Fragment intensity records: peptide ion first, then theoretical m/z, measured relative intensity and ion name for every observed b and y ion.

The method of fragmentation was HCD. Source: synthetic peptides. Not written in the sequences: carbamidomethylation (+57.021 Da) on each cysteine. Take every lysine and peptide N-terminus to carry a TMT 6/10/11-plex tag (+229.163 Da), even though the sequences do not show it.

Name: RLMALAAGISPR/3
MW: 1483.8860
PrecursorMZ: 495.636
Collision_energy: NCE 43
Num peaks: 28
175.119 605 y_1
193.639 500 b_1(2+)
250.181 151 b_2(2+)
272.172 484 y_2
315.702 424 b_3(2+)
351.220 651 b_4(2+)
359.204 530 y_3
386.271 182 b_1
407.762 726 b_5(2+)
443.281 757 b_6(2+)
472.288 212 y_4
478.799 500 b_7(2+)
507.310 969 b_8(2+)
529.309 999 y_5
563.852 76 b_9(2+)
600.346 939 y_6
607.368 45 b_10(2+)
630.396 197 b_3
655.894 30 b_11(2+)
671.383 772 y_7
701.433 318 b_4
784.468 151 y_8
814.517 151 b_5
855.505 106 y_9
885.554 91 b_6
956.591 45 b_7
1013.613 257 b_8
1099.629 61 y_11

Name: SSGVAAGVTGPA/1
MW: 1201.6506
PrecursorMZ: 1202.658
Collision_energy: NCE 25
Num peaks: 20
187.108 30 y_2
244.129 10 y_3
317.202 30 b_1
345.177 40 y_4
404.234 50 b_2
461.256 40 b_3
501.267 10 y_6
560.324 270 b_4
572.304 30 y_7
631.361 370 b_5
643.341 60 y_8
702.398 490 b_6
742.409 10 y_9
759.420 330 b_7
799.431 10 y_10
858.488 999 b_8
886.463 30 y_11
959.536 659 b_9
1016.557 519 b_10
1113.610 30 b_11

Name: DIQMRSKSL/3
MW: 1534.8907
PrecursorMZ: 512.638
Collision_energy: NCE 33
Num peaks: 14
132.102 54 y_1
219.134 162 y_2
345.197 567 b_1
410.266 54 y_5(2+)
437.244 270 b_5(2+)
458.281 351 b_2
475.786 108 y_6(2+)
480.760 54 b_6(2+)
539.816 189 y_7(2+)
576.392 216 y_3
586.340 567 b_3
596.358 999 y_8(2+)
663.424 405 y_4
717.380 135 b_4

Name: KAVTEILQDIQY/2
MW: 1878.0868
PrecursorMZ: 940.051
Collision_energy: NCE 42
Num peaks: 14
182.081 171 y_1
310.140 29 y_2
550.858 999 b_6(2+)
587.428 400 b_1
607.400 285 b_7(2+)
658.465 285 b_2
671.429 86 b_8(2+)
728.942 314 b_9(2+)
757.534 228 b_3
858.581 171 b_4
987.624 599 b_5
1100.708 200 b_6
1213.792 57 b_7
1456.878 57 b_9

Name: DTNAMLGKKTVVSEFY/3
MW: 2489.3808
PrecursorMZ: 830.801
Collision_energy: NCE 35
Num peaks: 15
182.081 300 y_1
329.150 399 y_2
345.197 999 b_1
446.245 200 b_2
560.288 399 b_3
631.325 599 b_4
645.368 300 b_8(2+)
762.365 500 b_5
823.997 200 b_9(2+)
874.521 300 b_10(2+)
875.449 200 b_6
924.055 200 b_11(2+)
930.539 100 y_12(2+)
1073.603 200 y_15(2+)
1081.627 100 b_14(2+)

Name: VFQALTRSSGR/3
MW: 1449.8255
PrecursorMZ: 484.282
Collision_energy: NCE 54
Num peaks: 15
175.119 380 y_1
232.140 90 y_2
281.656 20 y_5(2+)
319.172 110 y_3
329.239 999 b_1
332.180 10 y_6(2+)
406.204 260 y_4
424.241 20 y_8(2+)
476.307 569 b_2
488.270 20 y_9(2+)
561.804 20 y_10(2+)
562.306 10 y_5
604.366 300 b_3
675.403 60 b_4
788.487 10 b_5

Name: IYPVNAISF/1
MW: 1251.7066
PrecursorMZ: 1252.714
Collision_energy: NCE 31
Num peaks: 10
343.254 529 b_1
506.318 999 b_2
603.370 130 b_3
702.439 290 b_4
747.404 70 y_7
816.482 470 b_5
887.519 679 b_6
910.467 100 y_8
1000.603 370 b_7
1087.635 130 b_8

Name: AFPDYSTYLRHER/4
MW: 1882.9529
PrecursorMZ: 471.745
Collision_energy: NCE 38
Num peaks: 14
175.119 240 y_1
301.207 509 b_1
304.162 40 y_2
355.706 50 y_5(2+)
437.238 120 y_6(2+)
441.220 100 y_3
448.276 999 b_2
487.762 240 y_7(2+)
531.278 500 y_8(2+)
612.810 350 y_9(2+)
660.355 430 b_4
670.323 160 y_10(2+)
718.849 20 y_11(2+)
823.419 10 b_5

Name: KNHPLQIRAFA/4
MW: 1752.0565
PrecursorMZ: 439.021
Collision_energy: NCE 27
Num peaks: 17
280.181 50 b_3(3+)
312.532 20 b_4(3+)
350.227 60 b_5(3+)
351.239 90 b_2(2+)
392.913 50 b_6(3+)
419.769 999 b_3(2+)
458.274 240 y_8(2+)
464.262 20 y_4
482.642 10 b_8(3+)
506.321 10 b_9(3+)
524.837 40 b_5(2+)
555.344 30 b_10(3+)
577.346 80 y_5
588.866 10 b_6(2+)
705.404 300 y_6
818.488 70 y_7
915.541 20 y_8